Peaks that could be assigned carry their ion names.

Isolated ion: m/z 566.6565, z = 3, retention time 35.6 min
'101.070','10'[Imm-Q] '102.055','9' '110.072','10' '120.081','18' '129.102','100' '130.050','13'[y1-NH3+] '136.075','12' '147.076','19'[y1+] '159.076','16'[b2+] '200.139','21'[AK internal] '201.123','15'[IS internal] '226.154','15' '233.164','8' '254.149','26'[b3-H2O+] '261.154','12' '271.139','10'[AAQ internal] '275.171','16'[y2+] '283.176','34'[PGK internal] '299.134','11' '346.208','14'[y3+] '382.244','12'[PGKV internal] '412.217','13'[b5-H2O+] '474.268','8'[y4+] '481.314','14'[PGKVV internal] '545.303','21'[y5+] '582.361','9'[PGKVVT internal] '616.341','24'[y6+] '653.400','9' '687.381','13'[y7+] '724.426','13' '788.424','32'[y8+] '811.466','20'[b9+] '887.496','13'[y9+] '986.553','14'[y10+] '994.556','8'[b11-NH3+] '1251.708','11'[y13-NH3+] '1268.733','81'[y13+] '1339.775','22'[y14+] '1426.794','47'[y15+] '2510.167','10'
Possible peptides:
1. GTISAPGKVVTAAAQAKQ (confidence 99%)
Modifications: none
Elemental formula: C73H128N22O24
Precursor mass error: +0.3 ppm
Backbone bonds with an ion: 14 of 17

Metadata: Organisms in this study: Homo sapiens and Mus musculus. Keep in mind that nobody digested this sample with a protease before measuring it. Instrument: Q Exactive.